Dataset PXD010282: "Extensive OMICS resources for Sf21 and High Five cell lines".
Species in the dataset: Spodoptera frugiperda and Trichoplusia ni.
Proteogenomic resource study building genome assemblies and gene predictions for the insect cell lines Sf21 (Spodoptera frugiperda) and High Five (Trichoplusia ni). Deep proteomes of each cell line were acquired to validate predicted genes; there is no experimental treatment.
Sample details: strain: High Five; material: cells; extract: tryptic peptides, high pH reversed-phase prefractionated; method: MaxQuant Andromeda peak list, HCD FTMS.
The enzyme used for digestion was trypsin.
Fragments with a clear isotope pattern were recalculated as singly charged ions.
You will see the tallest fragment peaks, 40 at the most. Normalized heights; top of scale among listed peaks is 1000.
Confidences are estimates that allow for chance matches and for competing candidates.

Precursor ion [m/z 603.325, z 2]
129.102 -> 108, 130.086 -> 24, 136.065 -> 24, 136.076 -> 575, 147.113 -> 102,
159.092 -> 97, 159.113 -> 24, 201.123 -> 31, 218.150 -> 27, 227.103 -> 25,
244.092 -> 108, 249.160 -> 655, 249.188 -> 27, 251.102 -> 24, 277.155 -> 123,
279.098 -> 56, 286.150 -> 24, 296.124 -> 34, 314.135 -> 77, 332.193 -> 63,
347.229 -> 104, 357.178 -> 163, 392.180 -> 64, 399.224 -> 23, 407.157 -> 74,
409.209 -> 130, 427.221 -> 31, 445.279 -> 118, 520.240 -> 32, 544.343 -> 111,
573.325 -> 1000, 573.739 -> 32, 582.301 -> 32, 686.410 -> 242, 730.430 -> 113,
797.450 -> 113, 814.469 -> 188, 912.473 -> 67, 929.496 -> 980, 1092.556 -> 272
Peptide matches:
1) LYDQLPESIK, probability 99%
Bond coverage: 7 of 9 | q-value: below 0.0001 | Protein: Glycerate kinase (LOC113495301, A0A7E5VNB4) | Position in protein: 238-247 | Neutral mass: 1204.635 Da
Peak labels: 147.113 -> y_1, 347.229 -> y_3, 573.325 -> y_5, 686.410 -> y_6, 814.469 -> y_7, 929.496 -> y_8, 1092.556 -> y_9, 277.155 -> b_2, 392.180 -> b_3, 520.240 -> b_4, 129.102 -> y_1-H2O, 130.086 -> y_1-NH3, 399.224 -> y_7-NH3^2, 912.473 -> y_8-NH3, 249.160 -> a_2, 201.123 -> internal SI, 227.103 -> internal PE, 244.092 -> internal DQ, 251.102 -> internal YD-CO, 279.098 -> internal YD, 296.124 -> internal PES-H2O, 314.135 -> internal PES, 357.178 -> internal DQL, 407.157 -> internal YDQ, 427.221 -> internal LPES, 136.076 -> immonium Y